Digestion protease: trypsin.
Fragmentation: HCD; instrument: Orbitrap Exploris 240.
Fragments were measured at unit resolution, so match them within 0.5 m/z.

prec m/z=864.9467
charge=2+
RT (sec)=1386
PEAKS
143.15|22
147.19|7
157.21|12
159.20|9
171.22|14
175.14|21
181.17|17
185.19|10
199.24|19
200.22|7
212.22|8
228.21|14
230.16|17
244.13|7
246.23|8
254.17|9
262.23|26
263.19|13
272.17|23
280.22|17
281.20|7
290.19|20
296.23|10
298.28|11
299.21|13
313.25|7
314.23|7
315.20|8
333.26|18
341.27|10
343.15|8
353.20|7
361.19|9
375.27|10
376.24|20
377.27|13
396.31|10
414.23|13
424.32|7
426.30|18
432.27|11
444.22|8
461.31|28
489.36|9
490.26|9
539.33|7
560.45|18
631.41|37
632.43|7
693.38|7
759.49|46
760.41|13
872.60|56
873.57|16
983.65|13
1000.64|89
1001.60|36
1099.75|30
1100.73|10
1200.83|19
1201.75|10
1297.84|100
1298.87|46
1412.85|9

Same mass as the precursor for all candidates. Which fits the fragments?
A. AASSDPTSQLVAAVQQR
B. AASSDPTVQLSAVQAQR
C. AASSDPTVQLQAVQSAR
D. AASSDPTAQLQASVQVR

Candidate C.

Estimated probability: 0.99
Ions assigned:
| m/z | ion |
|---|---|
| 1297.84 | y12 |
| 1000.64 | y9 |
| 872.60 | y8 |
| 1298.87 | y12 M+1 |
| 759.49 | y7 |
| 631.41 | y6 |
| 1001.60 | y9 M+1 |
| 1099.75 | y10 |
| 461.31 | y4 |
| 143.15 | b2 |
| 175.14 | y1 |
| 1200.83 | y11 |
| 560.45 | y5 |
| 333.26 | y3 |
| 230.16 | b3 |
| 873.57 | y8 M+1 |
| 228.21 | y2-H2O |
| 760.41 | y7 M+1 |
| 983.65 | y9-NH3 |
| 414.23 | b5-H2O |
| 299.21 | b4-H2O |
| 157.21 | y1-H2O |
| 432.27 | b5 |
| 1100.73 | y10 M+1 |
| 1201.75 | y11 M+1 |
| 1412.85 | y13 |
| 315.20 | y3-H2O |
| 212.22 | b3-H2O |
| 246.23 | y2 |
| 444.22 | y4-NH3 |
| 632.43 | y6 M+1 |